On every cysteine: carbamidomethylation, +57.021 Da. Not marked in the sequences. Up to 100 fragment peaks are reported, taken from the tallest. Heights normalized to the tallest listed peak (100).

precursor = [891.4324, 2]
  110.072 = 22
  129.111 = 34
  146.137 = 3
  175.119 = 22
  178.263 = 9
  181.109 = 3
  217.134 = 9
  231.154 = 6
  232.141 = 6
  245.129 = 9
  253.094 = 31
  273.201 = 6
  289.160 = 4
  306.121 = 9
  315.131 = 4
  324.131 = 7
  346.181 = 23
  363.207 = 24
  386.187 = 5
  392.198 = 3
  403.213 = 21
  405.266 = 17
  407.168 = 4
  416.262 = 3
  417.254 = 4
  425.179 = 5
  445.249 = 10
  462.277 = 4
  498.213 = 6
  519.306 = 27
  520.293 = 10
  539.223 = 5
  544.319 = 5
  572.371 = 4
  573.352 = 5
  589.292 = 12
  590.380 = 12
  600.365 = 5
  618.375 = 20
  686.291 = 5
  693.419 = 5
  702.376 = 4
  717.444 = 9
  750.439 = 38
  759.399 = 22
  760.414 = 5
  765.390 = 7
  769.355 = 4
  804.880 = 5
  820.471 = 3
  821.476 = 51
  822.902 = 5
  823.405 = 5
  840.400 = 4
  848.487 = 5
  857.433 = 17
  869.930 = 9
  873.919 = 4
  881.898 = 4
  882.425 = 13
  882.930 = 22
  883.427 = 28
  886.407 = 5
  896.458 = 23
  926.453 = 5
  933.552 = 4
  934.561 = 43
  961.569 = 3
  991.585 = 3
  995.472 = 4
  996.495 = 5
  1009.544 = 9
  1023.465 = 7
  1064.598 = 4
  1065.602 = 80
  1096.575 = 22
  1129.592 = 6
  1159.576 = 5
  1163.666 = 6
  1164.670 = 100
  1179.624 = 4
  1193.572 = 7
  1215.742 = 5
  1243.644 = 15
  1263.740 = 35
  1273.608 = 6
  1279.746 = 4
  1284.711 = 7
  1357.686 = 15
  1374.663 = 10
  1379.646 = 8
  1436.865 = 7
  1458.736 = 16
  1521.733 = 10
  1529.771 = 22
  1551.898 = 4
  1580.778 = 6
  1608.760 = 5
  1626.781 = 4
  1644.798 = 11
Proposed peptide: HDATNFSLHGLWPMR
Assignment confidence: 99%
Modifications: none
Chemical formula: C80H116N24O21S
Precursor error: +2.0 ppm
Bond coverage: 13 of 14
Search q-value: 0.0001
Protein: Probable enterobacter ribonuclease protein (RHE_CH02874, Q2K694)
Annotated peaks:
110.072  Imm-H
175.119  y1
253.094  b2
306.121  b3-18
324.131  b3
386.187  y3-17
403.213  y3
407.168  b4-18
425.179  b4
539.223  b5
589.292  y4
686.291  b6
702.376  y5
759.399  y6
765.390  y13(2+)
822.902  y14(2+)
823.405  y14(2+)+i
882.425  precursor-18(2+)
882.930  precursor-18(2+)+i
883.427  precursor-18(2+)+2i
886.407  b8
896.458  y7
995.472  a9
1009.544  y8
1023.465  b9
1096.575  y9
1193.572  b11
1243.644  y10
1357.686  y11
1379.646  b12
1458.736  y12
1529.771  y13
1626.781  y14-18
1644.798  y14

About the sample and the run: Material from Rhizobium etli CFN 42 was analysed. Sample details: strain: CFN42; material: free-living cells; setting: free-living culture; time: 6 h growth; medium: minimal medium with ammonium chloride and succinate. Protein cleavage by trypsin. Instrument: LTQ (fragmentation by HCD).